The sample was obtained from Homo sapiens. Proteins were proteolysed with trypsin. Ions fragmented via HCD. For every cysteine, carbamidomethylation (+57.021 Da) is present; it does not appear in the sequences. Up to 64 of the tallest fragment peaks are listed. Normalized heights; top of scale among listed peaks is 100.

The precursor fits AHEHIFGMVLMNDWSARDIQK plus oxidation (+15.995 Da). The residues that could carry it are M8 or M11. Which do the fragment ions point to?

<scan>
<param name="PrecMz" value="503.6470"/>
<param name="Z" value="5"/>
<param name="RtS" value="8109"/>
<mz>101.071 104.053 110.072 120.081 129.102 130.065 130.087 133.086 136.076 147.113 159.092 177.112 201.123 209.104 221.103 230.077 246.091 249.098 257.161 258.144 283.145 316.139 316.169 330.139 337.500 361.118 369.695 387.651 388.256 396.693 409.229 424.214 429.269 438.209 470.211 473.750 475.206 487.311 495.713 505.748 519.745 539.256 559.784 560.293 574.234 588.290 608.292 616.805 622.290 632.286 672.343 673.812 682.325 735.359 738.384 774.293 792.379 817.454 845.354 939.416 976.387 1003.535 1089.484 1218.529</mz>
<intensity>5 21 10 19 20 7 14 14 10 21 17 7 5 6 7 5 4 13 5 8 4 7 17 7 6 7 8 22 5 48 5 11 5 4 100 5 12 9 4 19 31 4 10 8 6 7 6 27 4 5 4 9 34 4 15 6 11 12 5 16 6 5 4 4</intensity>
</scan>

Compatible with b8 2+ at 470.211, b9 2+ at 519.745 and y11 2+ at 682.325: M8. Not compatible: M11. M8 is the site: AHEHIFGM[Oxidation]VLMNDWSARDIQK.

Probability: 99%
Matched peaks: 470.211 is b8 2+ | 396.693 is b7 2+ | 682.325 is y11 2+ | 519.745 is b9 2+ | 616.805 is y10 2+ | 147.113 is y1 | 104.053 is imm M | 129.102 is y1-H2O | 120.081 is imm F | 159.092 is imm W | 939.416 is b8 | 130.087 is y1-NH3 | 475.206 is b4 | 817.454 is y7 | 792.379 is b7 | 559.784 is y9 2+ | 110.072 is imm H | 673.812 is y11-NH3 2+ | 560.293 is a5 | 258.144 is y2-NH3 | 361.118 is internal MND | 588.290 is b5 | 608.292 is y10-NH3 2+ | 209.104 is b2 | 1003.535 is y8 | 409.229 is y7 2+ | 257.161 is y2-H2O | 388.256 is y3 | 101.071 is imm Q | 230.077 is internal ND | 246.091 is internal MN | 735.359 is b6